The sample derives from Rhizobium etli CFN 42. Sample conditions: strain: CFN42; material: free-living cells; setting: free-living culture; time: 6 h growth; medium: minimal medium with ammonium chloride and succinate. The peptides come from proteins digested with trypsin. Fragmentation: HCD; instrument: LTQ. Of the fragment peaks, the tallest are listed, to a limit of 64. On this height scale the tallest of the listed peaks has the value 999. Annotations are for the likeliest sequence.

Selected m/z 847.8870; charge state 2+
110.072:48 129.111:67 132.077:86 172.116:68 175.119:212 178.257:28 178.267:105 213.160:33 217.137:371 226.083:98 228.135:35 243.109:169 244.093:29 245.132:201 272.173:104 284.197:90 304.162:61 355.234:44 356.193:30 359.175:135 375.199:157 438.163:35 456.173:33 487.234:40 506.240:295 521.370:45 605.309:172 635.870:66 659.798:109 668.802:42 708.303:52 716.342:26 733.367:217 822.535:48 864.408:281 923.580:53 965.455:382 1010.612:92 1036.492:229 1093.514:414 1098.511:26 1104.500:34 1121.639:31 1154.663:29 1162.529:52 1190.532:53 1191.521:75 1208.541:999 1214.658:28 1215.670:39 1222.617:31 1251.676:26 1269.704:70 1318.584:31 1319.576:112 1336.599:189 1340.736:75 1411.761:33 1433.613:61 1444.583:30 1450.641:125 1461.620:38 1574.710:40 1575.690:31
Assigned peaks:
mz,ion
1208.541,y11
1093.514,y10
965.455,y8
217.137,a2
506.240,y4
864.408,y7
1036.492,y9
733.367,y6
175.119,y1
245.132,b2
1336.599,y12
605.309,y5
243.109,int(NQ)
375.199,y3
359.175,b3
1450.641,y13
1319.576,y12-17
659.798,y12-18^2+
1191.521,y11-17
304.162,y2
1433.613,y13-17
1190.532,y11-18
668.802,y12^2+
487.234,b4
228.135,int(LN)
1318.584,y12-18
356.193,int(LNQ)
244.093,int(QN[Deamidated])
716.342,y6-17
Interpretation: MLNQN[Deamidated]GATMQVMAER (99%)
Intensity explained: 74%; Organism: Rhizobium etli; Precursor neutral mass: 1693.759 Da; Order not fixed by the main ion series: M1-L2